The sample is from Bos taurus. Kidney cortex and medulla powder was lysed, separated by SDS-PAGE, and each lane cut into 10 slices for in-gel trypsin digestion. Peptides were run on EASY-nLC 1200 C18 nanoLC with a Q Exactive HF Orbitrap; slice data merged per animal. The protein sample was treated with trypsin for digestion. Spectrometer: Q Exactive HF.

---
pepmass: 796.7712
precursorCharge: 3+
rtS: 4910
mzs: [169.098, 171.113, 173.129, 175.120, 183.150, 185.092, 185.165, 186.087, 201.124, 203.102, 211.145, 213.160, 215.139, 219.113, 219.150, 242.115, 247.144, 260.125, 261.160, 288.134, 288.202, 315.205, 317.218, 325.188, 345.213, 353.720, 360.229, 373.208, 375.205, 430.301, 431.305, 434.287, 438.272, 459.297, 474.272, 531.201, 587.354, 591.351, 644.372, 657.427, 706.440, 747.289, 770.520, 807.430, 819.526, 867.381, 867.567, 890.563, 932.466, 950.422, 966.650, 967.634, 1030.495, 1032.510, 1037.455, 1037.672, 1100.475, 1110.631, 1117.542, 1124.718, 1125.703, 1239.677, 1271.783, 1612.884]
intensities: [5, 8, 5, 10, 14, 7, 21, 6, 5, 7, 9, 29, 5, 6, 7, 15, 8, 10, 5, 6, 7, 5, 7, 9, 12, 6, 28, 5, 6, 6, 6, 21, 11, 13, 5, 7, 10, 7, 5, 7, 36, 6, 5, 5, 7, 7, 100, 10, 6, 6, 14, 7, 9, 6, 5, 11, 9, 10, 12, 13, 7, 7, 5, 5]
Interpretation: VIFVQGGGC(+71.04)GQFSAVPLNLIGLK (confidence 0.99)
Mods: propionamide on C9 | Chemical formula: C110H178N28O29S | Calculated monoisotopic mass: 2387.3035 Da | Error: -4.9 ppm | Matched intensity: 61% | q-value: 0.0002 | Protein match: Phosphoserine aminotransferase (PSAT1, A0A3S5ZPF7) | Position in protein: 140-162 | Neutral mass: 2387.292 Da | Order taken from the database: V1-I2, G7-C9, G10-Q11, N18-L19, G21-K23
Annotation: 171.113 int AV, 183.150 int PL-CO, 185.165 a2, 186.087 int QG, 211.145 int PL, 213.160 b2, 219.150 int FV-CO, 247.144 int FV, 261.160 int IF, 317.218 y3, 325.188 int PLN, 360.229 b3, 375.205 int FVQ, 430.301 y4, 431.305 a4, 434.287 y8^2+, 438.272 int PLNL, 459.297 b4, 587.354 b5, 644.372 b6, 657.427 y6, 770.520 y7, 807.430 y15-NH3^2+, 867.567 y8, 932.466 b9, 966.650 y9, 1037.672 y10, 1117.542 b11, 1124.718 y11, 1271.783 y12, 1612.884 y15-H2O